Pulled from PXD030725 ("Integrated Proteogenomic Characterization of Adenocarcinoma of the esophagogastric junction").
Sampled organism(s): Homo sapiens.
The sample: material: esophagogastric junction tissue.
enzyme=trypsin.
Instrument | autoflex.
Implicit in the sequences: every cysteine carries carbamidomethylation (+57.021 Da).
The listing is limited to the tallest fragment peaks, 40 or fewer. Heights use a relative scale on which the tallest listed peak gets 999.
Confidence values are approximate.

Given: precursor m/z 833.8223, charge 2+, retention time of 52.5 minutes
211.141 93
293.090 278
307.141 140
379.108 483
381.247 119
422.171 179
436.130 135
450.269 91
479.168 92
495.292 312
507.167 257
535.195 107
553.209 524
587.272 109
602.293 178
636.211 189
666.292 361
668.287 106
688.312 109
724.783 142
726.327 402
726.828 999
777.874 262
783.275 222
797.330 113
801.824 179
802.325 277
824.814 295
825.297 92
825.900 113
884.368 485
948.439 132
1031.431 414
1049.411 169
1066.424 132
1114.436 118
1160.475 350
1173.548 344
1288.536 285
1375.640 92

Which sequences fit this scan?
M(+15.99)ACGAEFSMIMDCK - confident

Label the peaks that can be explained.
307.141 (y2), 422.171 (y3), 553.209 (y4), 666.292 (y5), 797.330 (y6), 884.368 (y7), 1031.431 (y8), 1160.475 (y9), 1288.536 (y11), 724.783 (y12^2), 379.108 (b3), 436.130 (b4), 507.167 (b5), 636.211 (b6), 783.275 (b7), 1114.436 (b10), 535.195 (y4-H2O), 479.168 (a5), 801.824 (precursor-CH4SO^2), 824.814 (precursor-H2O^2), 825.297 (precursor-NH3^2), 802.325 (precursor-CH4SO^2 isotope)

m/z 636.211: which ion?
What appears at m/z 636.211 is b6, namely the first 6 residues (MACGAE), charge 1+.

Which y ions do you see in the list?
y2, y3, y4, y5, y6, y7, y8, y9, y11 and y12.